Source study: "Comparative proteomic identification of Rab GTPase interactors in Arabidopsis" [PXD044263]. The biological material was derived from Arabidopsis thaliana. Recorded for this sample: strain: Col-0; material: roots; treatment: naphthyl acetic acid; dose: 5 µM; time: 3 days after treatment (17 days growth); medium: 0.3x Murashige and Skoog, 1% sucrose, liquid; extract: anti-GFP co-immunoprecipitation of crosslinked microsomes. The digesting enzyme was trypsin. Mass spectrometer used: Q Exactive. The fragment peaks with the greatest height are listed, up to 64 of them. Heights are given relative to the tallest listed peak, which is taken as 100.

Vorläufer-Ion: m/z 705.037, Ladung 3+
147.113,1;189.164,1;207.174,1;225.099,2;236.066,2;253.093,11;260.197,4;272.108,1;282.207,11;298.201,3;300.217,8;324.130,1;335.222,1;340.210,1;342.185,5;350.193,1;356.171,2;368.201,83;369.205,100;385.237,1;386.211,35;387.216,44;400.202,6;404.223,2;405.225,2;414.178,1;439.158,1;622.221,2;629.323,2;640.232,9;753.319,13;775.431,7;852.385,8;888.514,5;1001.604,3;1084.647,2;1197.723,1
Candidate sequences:
#1 DHADSNIVIM[Oxidation]LIGNKTDLK - 99%
Formula: C90H153N25O31S | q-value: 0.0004 | Precursor neutral mass: 2112.089 Da
Peak assignments: [(147.113, "y1"), (225.099, "a2"), (253.093, "b2"), (260.197, "y2"), (324.130, "b3"), (439.158, "b4"), (622.221, "b6-H2O"), (640.232, "b6"), (753.319, "b7"), (775.431, "y7"), (852.385, "b8"), (888.514, "y8"), (1001.604, "y9"), (1197.723, "y11-CH4SO")]